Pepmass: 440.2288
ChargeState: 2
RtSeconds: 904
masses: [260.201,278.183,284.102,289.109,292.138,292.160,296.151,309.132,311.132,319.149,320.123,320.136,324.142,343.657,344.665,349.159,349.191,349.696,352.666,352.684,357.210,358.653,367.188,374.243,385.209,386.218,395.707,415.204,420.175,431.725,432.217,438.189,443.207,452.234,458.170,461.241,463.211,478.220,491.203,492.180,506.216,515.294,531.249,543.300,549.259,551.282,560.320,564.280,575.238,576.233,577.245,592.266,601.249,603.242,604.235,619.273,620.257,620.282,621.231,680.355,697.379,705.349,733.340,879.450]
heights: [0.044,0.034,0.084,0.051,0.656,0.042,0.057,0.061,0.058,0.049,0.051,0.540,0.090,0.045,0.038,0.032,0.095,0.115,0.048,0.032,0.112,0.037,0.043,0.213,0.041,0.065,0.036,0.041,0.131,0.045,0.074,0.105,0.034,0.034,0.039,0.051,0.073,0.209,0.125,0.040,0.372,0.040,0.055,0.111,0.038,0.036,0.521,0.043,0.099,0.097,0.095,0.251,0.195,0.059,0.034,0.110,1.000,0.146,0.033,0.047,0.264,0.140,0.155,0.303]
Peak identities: y2 +LK (260.201), y3 +N (374.243), y4 +W (560.320), y5 +H (697.379), y5^2 (349.191), b3 +[Gln->pyro-Glu]-QAH (320.136), b4 +W (506.216), b5 +N (620.257), b6 +L (733.340), y3-17 (357.210), y4-17 (543.300), y5-17 (680.355), b5-17 (603.242), a3 (292.138), a4 (478.220), a5 (592.266), a6 (705.349), prec (879.450), internal-HWN (438.189)
Proposed peptides:
#1 [Gln->pyro-Glu]-QAHWNLK: 99%
Elemental formula: C41H58N12O10; Calculated monoisotopic mass: 878.4399 Da; Order taken from the database: Q1-A2

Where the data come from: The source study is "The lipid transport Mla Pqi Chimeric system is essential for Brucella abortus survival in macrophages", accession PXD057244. Sample organism: Brucella abortus. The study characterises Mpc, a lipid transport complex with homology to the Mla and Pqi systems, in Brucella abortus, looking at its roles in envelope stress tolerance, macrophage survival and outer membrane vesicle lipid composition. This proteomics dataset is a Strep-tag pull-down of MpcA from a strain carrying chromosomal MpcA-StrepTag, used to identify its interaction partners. Recorded for this sample: material: cell lysate; extract: Strep-tag affinity pull-down of MpcA (MagStrep XT beads). Proteins were proteolysed with trypsin. Tandem mass spectra were obtained on timsTOF Pro.